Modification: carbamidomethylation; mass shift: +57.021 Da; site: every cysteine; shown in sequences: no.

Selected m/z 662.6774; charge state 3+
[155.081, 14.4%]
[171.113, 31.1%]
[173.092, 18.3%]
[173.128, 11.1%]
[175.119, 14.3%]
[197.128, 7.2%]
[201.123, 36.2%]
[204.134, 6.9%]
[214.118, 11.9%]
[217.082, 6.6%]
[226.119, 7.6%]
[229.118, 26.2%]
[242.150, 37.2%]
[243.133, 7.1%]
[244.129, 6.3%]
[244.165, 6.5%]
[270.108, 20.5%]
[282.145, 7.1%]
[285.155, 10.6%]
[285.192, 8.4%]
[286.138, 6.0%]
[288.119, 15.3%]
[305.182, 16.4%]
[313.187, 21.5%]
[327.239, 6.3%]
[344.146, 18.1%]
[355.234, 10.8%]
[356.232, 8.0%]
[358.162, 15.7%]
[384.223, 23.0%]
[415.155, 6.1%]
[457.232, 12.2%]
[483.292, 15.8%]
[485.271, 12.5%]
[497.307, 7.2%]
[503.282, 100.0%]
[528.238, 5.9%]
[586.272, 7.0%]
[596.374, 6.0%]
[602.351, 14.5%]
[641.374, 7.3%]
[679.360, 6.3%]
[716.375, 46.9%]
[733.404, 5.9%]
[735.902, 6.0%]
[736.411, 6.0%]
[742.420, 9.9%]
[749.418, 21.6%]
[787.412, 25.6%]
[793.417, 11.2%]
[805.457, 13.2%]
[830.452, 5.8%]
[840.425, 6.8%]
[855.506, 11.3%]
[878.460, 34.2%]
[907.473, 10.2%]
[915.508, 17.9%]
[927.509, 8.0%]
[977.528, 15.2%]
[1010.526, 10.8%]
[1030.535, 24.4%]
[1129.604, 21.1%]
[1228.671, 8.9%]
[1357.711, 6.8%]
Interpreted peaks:
- y1 +R, 175.12
- y6, 716.38
- y7 +A, 787.41
- y8 +K, 915.51
- y9 +D, 1030.54
- y10 +V, 1129.60
- y11 +V, 1228.67
- y12 +E, 1357.71
- y12^2, 679.36
- y13^2 +I, 735.90
- y14^2 +D, 793.42
- y16^2 +DL, 907.47
- b2 +AT, 173.09
- b3 +D, 288.12
- b2-18, 155.08
- b3-18, 270.11
- int. DLD, 344.15
- int. DIE, 358.16
- int. DLDI, 457.23
Proposed peptides: {"ATDLDIEVVDKAPAMIER": 0.99}
Modifications: none | Backbone bonds with an ion: 12 of 17 | Protein match: Beta sliding clamp (dnaN, Q5LWV3) | Protein positions: 46-63 | Order not shown by the fragments: A1-T2, P13-E17
Further peaks fit a co-eluting peptide: AVAAAVLGDGNAVEFVPTTGK [z=3] - b2 171.11, y2 204.13, b3 242.15, y3 305.18, b4 313.19, b5 384.22, b6 483.29, y5 503.28, b7 596.37, y6 602.35, y7 749.42, y8 878.46, y9 977.53, b12 1010.53

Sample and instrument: Species in the dataset: Alteromonas macleodii and Ruegeria pomeroyi DSS-3. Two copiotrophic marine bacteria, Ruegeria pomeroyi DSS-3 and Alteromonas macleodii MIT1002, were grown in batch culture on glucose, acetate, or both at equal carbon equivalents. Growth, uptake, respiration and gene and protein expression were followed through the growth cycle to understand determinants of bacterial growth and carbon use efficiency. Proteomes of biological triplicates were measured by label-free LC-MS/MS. Sample details: strain: DSS-3; material: cells; medium: glucose + acetate. Protein digestion was performed with trypsin. Source instrument: Orbitrap Fusion.